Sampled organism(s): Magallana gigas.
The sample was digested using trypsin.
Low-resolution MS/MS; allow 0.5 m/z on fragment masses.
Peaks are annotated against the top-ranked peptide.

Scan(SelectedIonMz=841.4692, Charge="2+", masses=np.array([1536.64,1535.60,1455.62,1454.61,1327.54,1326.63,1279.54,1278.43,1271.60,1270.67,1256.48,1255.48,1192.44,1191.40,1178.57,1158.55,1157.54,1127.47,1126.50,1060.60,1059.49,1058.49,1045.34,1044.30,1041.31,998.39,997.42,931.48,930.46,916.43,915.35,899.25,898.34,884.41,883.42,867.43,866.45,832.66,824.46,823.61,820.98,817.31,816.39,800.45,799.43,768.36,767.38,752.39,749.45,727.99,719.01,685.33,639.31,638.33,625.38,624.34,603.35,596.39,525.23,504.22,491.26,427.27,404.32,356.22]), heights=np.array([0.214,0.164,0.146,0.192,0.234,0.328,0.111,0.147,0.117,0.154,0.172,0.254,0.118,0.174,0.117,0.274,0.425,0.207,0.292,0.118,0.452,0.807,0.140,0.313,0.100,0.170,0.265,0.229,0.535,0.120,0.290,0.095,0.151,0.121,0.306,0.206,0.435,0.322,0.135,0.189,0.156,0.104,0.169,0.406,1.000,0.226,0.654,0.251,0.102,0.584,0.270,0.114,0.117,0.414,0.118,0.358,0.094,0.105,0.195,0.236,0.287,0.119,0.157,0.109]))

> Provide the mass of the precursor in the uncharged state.
Taking the proton mass 1.00728 off the m/z and then multiplying by 2 gives 1680.924 Da.

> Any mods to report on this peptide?
Nope.

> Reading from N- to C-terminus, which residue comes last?
R, that is, arginine.

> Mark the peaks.
504.22 [y4] | 603.35 [y5 +V] | 799.43 [y7 +PV] | 930.46 [y8 +M] | 1058.49 [y9 +Q] | 1157.54 [y10 +V] | 1270.67 [y11 +L] | 749.45 [y13^2 +VQ] | 525.23 [b5] | 624.34 [b6 +V] | 752.39 [b7 +Q] | 883.42 [b8 +M] | 1178.57 [b11 +PVV] | 685.33 [y6-17] | 866.45 [b8-17] | 596.39 [a6] | 832.66 [parent-18^2] | 625.38 [b6 M+1] | 800.45 [y7 M+1] | 867.43 [b8-17 M+1] | 884.41 [b8 M+1] | 931.48 [y8 M+1] | 1059.49 [y9 M+1] | 1158.55 [y10 M+1] | 1271.60 [y11 M+1]

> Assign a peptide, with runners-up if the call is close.
- SPVQLVQMPVVTVER 99%

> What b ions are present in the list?
b5, b6, b7, b8 and b11.